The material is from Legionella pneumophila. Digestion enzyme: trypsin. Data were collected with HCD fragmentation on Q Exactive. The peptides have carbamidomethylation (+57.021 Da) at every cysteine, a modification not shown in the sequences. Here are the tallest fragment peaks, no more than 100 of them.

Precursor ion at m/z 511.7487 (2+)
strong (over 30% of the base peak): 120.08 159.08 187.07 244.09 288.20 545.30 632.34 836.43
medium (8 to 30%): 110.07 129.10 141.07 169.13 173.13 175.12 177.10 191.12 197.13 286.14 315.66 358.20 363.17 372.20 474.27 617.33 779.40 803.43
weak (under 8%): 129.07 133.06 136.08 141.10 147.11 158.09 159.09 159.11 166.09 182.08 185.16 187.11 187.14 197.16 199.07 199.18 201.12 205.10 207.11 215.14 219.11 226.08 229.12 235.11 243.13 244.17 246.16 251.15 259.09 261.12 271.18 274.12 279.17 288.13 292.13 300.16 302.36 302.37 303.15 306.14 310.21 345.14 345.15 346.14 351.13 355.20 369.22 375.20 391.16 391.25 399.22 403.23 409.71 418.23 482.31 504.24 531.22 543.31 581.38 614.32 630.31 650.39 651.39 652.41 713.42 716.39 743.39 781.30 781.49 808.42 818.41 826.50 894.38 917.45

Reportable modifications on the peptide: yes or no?
No reportable modification.

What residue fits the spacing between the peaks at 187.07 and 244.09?
The separation is 57.02, consistent with glycine (G) at residue mass 57.02.

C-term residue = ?
It is arginine (R).

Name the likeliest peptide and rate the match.
DAGFSAADLR
Assignment confidence: 99%

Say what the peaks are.
imm(F) = 120.08 | int AG = 129.07 | y1-NH3 = 158.09 | a2 = 159.08 | y1 = 175.12 | int GF-CO = 177.10 | b2 = 187.07 | int DL-CO = 201.12 | int GF = 205.10 | int FS-CO = 207.11 | b3-H2O = 226.08 | int DL = 229.12 | int FS = 235.11 | b3 = 244.09 | y2-NH3 = 271.18 | int GFS-H2O = 274.12 | int FSA-H2O = 288.13 | y2 = 288.20 | int GFS = 292.13 | int ADL = 300.16 | int FSA = 306.14 | int SAAD = 345.14 | a4 = 363.17 | b4 = 391.16 | y3 = 403.23 | y8-H2O++ = 409.71 | y4 = 474.27 | b6-H2O = 531.22 | y5 = 545.30 | y6-H2O = 614.32 | y6 = 632.34 | y7 = 779.40 | y8-H2O = 818.41 | y8 = 836.43